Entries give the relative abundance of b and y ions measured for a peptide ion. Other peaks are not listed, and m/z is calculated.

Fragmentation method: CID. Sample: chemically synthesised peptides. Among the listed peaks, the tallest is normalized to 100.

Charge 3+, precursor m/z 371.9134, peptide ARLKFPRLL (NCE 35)
[132.1019,0.88] [y1] [171.1184,0.05] [b3 2+] [228.1455,5.29] [b2] [235.1659,3.31] [b4 2+] [245.1860,1.08] [y2]
[249.6736,26.42] [y4 2+] [308.7001,70.36] [b5 2+] [323.2078,23.58] [y5 2+] [341.2296,3.73] [b3] [387.2552,0.29] [y6 2+]
[401.2871,4.12] [y3] [435.2770,2.07] [b7 2+] [443.7973,1.46] [y7 2+] [469.3245,33.91] [b4] [491.8191,4.21] [b8 2+]
[498.3398,100.00] [y4] [521.8478,0.07] [y8 2+] [616.3929,5.31] [b5] [645.4083,7.10] [y5] [773.5032,0.05] [y6]
[886.5873,0.04] [y7]

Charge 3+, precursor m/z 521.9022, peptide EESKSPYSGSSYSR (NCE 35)
[175.1190,3.41] [y1] [213.1108,1.39] [y3 2+] [256.6268,7.16] [y4 2+] [259.0925,3.78] [b2] [262.1510,12.81] [y2]
[281.1294,0.50] [b5 2+] [300.1428,15.77] [y5 2+] [328.6536,13.95] [y6 2+] [346.1245,1.21] [b3] [372.1696,45.36] [y7 2+]
[411.1874,4.59] [b7 2+] [425.2143,49.27] [y3] [453.7012,3.05] [y8 2+] [454.7034,4.48] [b8 2+] [474.2195,12.17] [b4]
[483.2142,2.54] [b9 2+] [502.2276,15.44] [y9 2+] [512.2463,100.00] [y4] [545.7437,21.41] [y10 2+] [561.2515,12.11] [b5]
[570.2462,1.31] [b11 2+] [599.2784,37.06] [y5] [609.7911,9.68] [y11 2+] [653.3071,34.91] [y12 2+] [656.2998,47.68] [y6]
[658.3043,3.35] [b6] [695.2939,2.83] [b13 2+] [717.8284,2.23] [y13 2+] [743.3318,41.31] [y7] [821.3676,2.31] [b7]
[906.3952,0.42] [y8] [908.3996,0.29] [b8] [965.4211,0.12] [b9]

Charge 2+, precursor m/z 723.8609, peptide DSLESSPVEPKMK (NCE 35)
[278.1533,4.29] [y2] [316.1503,4.61] [b3] [366.2097,0.28] [y6 2+] [406.2483,1.58] [y3] [414.7360,2.93] [y7 2+]
[445.1929,11.39] [b4] [458.2520,1.28] [y8 2+] [501.7681,3.42] [y9 2+] [503.3010,83.94] [y4] [532.2249,5.08] [b5]
[566.2894,14.99] [y10 2+] [585.2878,2.14] [b11 2+] [619.2570,7.50] [b6] [622.8314,21.11] [y11 2+] [632.3436,13.13] [y5]
[666.3474,43.07] [y12 2+] [731.4120,1.77] [y6] [815.3781,4.72] [b8] [828.4648,100.00] [y7] [915.4968,36.55] [y8]
[944.4207,18.57] [b9] [1002.5289,73.05] [y9] [1041.4735,0.52] [b10] [1131.5714,21.29] [y10] [1169.5685,1.10] [b11]
[1244.6555,0.68] [y11] [1300.6089,8.71] [b12] [1331.6875,0.06] [y12]

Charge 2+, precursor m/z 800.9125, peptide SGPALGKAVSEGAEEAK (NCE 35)
[242.1135,1.44] [b3] [313.1506,7.21] [b4] [347.1925,3.64] [y3] [391.2320,0.35] [b9 2+] [426.2347,15.33] [b5]
[460.2220,0.11] [y9 2+] [476.2351,4.97] [y4] [483.2562,3.83] [b6] [499.2693,0.35] [b11 2+] [527.7800,2.35] [b12 2+]
[547.2722,3.25] [y5] [559.7880,1.24] [y11 2+] [563.2986,1.64] [b13 2+] [588.2988,2.79] [y12 2+] [604.2937,24.84] [y6]
[611.3511,7.03] [b7] [644.8408,9.72] [y13 2+] [680.3594,1.78] [y14 2+] [682.3882,18.62] [b8] [692.3412,2.66] [b15 2+]
[727.8597,2.83] [b16 2+] [728.8857,42.21] [y15 2+] [733.3363,11.28] [y7] [757.3965,13.75] [y16 2+] [781.4567,31.27] [b9]
[820.3683,44.38] [y8] [868.4887,7.96] [b10] [919.4367,37.04] [y9] [990.4738,68.80] [y10] [997.5313,14.31] [b11]
[1054.5527,3.01] [b12] [1118.5688,21.31] [y11] [1125.5898,8.34] [b13] [1175.5902,100.00] [y12] [1254.6324,10.53] [b14]
[1288.6743,15.86] [y13] [1359.7114,3.59] [y14] [1383.6750,21.18] [b15] [1454.7122,9.63] [b16] [1456.7642,0.60] [y15]
[1513.7856,0.10] [y16]

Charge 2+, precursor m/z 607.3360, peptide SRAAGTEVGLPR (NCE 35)
[175.1190,3.08] [y1] [244.1404,15.56] [b2] [272.1717,22.80] [y2] [315.1775,4.92] [b3] [337.1668,0.61] [b7 2+]
[385.2558,7.10] [y3] [386.2146,4.37] [b4] [386.2216,4.37] [y7 2+] [386.7010,4.37] [b8 2+] [414.7323,1.75] [y8 2+]
[415.2118,2.20] [b9 2+] [442.2773,24.87] [y4] [443.2361,5.05] [b5] [450.2509,1.08] [y9 2+] [471.7538,2.74] [b10 2+]
[520.2802,7.67] [b11 2+] [541.3456,100.00] [y5] [544.2838,10.10] [b6] [670.3882,14.10] [y6] [673.3264,66.41] [b7]
[771.4359,17.88] [y7] [772.3948,14.83] [b8] [828.4574,49.76] [y8] [829.4163,39.77] [b9] [899.4945,38.62] [y9]
[942.5003,76.37] [b10] [970.5316,79.49] [y10] [1039.5531,12.08] [b11] [1126.6327,0.24] [y11]

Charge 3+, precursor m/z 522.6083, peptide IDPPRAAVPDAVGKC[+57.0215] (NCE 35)
[154.0754,0.03] [y2 2+] [179.0485,1.76] [y1] [229.1183,16.00] [b2] [232.1203,0.21] [y4 2+] [267.6389,0.50] [y5 2+]
[290.1661,0.11] [b5 2+] [307.1435,0.43] [y2] [326.1711,1.00] [b3] [361.2032,2.18] [b7 2+] [364.1649,8.15] [y3]
[373.6787,89.41] [y7 2+] [410.7374,33.46] [b8 2+] [423.2129,2.61] [y8 2+] [423.2238,2.61] [b4] [459.2638,3.58] [b9 2+]
[463.2333,5.05] [y4] [494.2500,1.75] [y10 2+] [516.7773,0.04] [b10 2+] [534.2704,4.63] [y5] [552.2958,4.31] [b11 2+]
[572.3006,0.51] [y11 2+] [579.3250,0.38] [b5] [601.8300,3.78] [b12 2+] [620.8270,7.09] [y12 2+] [630.3408,1.01] [b13 2+]
[649.2974,4.10] [y6] [650.3621,1.28] [b6] [669.3533,100.00] [y13 2+] [694.3882,4.09] [b14 2+] [721.3992,2.34] [b7]
[726.8668,11.14] [y14 2+] [746.3502,19.87] [y7] [820.4676,32.17] [b8] [845.4186,0.88] [y8] [916.4557,0.03] [y9]
[917.5203,0.02] [b9] [1032.5472,0.26] [b10] [1103.5844,0.39] [b11] [1202.6528,0.15] [b12] [1259.6743,0.03] [b13]

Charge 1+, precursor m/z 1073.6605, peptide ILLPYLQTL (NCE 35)
[340.2595,0.55] [b3] [361.2082,1.00] [y3] [437.3122,0.30] [b4] [474.2922,2.04] [y4] [600.3755,18.18] [b5]
[637.3555,0.53] [y5] [713.4596,29.05] [b6] [734.4083,100.00] [y6] [841.5182,27.86] [b7] [847.4924,35.40] [y7]
[942.5659,28.30] [b8] [960.5764,1.03] [y8]

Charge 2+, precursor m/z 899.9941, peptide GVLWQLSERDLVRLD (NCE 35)
[270.1812,1.15] [b3] [403.2299,3.37] [y3] [443.7589,1.09] [y7 2+] [456.2605,2.80] [b4] [502.2984,3.64] [y4]
[508.2802,0.74] [y8 2+] [535.2931,0.70] [b9 2+] [551.7962,1.17] [y9 2+] [584.3191,2.03] [b5] [592.8066,1.70] [b10 2+]
[608.3383,4.24] [y10 2+] [615.3824,46.26] [y5] [649.3486,2.77] [b11 2+] [672.3675,2.98] [y11 2+] [697.4032,4.68] [b6]
[698.8828,3.81] [b12 2+] [730.4094,8.76] [y6] [765.4072,7.15] [y12 2+] [776.9333,100.00] [b13 2+] [784.4352,3.51] [b7]
[821.9492,6.70] [y13 2+] [833.4754,45.02] [b14 2+] [871.4834,10.70] [y14 2+] [886.5105,4.88] [y7] [913.4778,1.49] [b8]
[1015.5531,0.72] [y8] [1069.5789,7.69] [b9] [1102.5851,1.95] [y9] [1184.6058,69.29] [b10] [1215.6692,0.89] [y10]
[1297.6899,7.47] [b11] [1343.7278,0.07] [y11] [1396.7583,10.42] [b12] [1552.8595,0.27] [b13] [1642.8911,0.06] [y13]